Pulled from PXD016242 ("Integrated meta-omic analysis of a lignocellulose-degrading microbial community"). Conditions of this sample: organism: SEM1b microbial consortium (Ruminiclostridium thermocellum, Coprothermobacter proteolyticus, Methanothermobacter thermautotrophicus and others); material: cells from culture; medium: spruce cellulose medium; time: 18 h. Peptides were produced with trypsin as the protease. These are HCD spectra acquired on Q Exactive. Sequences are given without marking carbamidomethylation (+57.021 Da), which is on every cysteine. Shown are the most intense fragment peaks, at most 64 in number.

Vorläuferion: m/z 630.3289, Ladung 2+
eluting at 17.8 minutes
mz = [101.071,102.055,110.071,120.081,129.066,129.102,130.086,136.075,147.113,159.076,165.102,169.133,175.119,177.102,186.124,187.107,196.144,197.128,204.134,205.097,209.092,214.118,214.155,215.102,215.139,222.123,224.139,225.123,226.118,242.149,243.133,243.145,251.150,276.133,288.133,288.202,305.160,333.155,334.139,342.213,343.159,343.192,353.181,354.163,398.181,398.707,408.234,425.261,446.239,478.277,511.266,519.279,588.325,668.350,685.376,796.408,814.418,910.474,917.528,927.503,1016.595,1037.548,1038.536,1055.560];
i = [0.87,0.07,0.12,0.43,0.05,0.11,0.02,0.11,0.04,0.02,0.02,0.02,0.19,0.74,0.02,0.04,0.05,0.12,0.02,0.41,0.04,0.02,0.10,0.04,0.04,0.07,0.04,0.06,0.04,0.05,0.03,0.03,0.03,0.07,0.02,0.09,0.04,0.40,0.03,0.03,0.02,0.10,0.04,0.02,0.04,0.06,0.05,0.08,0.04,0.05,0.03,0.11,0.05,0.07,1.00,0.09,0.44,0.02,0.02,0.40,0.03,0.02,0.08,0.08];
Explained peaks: {"y1 +R": 175.119, "y2 +L": 288.202, "y3 +H": 425.261, "y4 +Y": 588.325, "y5 +P": 685.376, "y5++": 343.192, "y6 +E": 814.418, "y7 +I": 927.503, "y8 +Q": 1055.560, "b2 +GF": 205.097, "b3 +Q": 333.155, "b4 +I": 446.239, "y3-NH3": 408.234, "y5-NH3": 668.350, "y6-H2O": 796.408, "y6-H2O++": 398.707, "y7-NH3": 910.474, "y8-H2O": 1037.548, "y8-NH3": 1038.536, "y8-H2O++": 519.279, "a2": 177.102, "a3": 305.160, "internal-QI-CO": 214.155, "internal-IE-CO": 215.139, "internal-IE-H2O": 225.123, "internal-QI": 242.149, "internal-IE": 243.133, "internal-HL": 251.150, "internal-FQ": 276.133, "internal-PYH": 398.181, "internal-PYHL": 511.266, "immonium Q": 101.071, "immonium E": 102.055, "immonium H": 110.071, "immonium F": 120.081, "immonium Y": 136.075}
First choice: GFQIEPYHLR, 99%
Modifications: none
Theoretical neutral mass: 1258.6459 Da
Precursor error: -2.1 ppm
Backbone bonds with an ion: 8 of 9
Taxon: Coprothermobacter proteolyticus
Neutral mass: 1258.643 Da
Order not shown by the fragments: G1-F2